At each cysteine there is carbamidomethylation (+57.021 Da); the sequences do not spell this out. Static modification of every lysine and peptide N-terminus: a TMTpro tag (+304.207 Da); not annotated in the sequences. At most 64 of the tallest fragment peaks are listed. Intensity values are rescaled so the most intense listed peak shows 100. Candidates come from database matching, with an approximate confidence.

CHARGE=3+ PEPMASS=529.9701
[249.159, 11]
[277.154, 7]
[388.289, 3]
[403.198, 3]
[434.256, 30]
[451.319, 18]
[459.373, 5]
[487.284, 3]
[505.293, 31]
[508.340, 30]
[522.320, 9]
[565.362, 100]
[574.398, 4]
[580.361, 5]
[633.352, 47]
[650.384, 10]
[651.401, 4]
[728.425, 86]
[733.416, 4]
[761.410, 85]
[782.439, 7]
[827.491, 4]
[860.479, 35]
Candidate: EAQQVYGGK
Confidence: 0.99
Other candidates: none close
Backbone bonds with an ion: 8 of 8 | Taxon: Homo sapiens | Observed mass: 1586.888 Da | Residues whose order the peaks leave open: none
Peak labels:
434.256	b(1)
451.319	y(1)
487.284	b(2)-H2O
505.293	b(2)
508.340	y(2)
565.362	y(3)
633.352	b(3)
728.425	y(4)
733.416	a(4)
761.410	b(4)
827.491	y(5)
860.479	b(5)

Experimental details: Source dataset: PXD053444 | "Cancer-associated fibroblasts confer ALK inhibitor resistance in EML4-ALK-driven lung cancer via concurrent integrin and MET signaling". The sample was prepared from Homo sapiens. Sample details: run type: fraction series; extract: whole proteome (no phospho-enrichment); tmt channels: vehicle (DMSO) or ALK inhibitor (AL1), monoculture or coculture with fibroblasts, 4 replicates each; fraction: 12. Proteolysis: trypsin. Mass spectrometer: Q Exactive.